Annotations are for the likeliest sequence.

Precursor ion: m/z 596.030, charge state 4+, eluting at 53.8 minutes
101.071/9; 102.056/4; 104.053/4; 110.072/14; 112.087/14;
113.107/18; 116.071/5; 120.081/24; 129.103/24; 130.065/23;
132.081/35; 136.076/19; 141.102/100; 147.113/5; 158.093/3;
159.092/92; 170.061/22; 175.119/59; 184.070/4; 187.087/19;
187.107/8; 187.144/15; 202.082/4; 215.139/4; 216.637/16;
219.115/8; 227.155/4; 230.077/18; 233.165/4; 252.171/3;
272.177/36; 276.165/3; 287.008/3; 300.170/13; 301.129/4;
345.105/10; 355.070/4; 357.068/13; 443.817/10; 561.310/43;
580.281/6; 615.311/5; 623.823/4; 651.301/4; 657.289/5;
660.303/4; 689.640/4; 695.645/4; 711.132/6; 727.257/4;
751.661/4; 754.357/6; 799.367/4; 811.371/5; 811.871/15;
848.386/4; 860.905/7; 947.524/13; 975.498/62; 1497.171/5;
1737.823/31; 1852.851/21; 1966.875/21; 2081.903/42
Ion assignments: 102.056 -> imm. E, 112.087 -> imm. R-NH3, 136.076 -> imm. Y, 158.093 -> y1-NH3, 159.092 -> imm. W, 175.119 -> y1, 202.082 -> internal ND-CO, 216.637 -> y3++, 230.077 -> internal ND, 272.177 -> a2, 300.170 -> b2, 301.129 -> internal WN, 345.105 -> internal NDD, 561.310 -> y4, 623.823 -> y9++, 811.371 -> y12-NH3++, 860.905 -> y13-NH3++, 975.498 -> y7, 1737.823 -> y13, 1852.851 -> y14
Proposed sequence: LWNDDVNYDRDWIDETRR
How sure: strong, 90%
Chemical formula: C103H149N31O35
Intensity explained: 46%
Measured neutral mass: 2380.091 Da
Order not fixed by the main ion series: L1-W2, N3-D4, V6-D9, R10-D11, W12-D14, T16-R17

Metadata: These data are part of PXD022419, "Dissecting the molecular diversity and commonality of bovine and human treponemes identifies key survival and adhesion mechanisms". Sample details: material: cell pellet. Enzyme: trypsin. Mass spectrometer used: Q Exactive.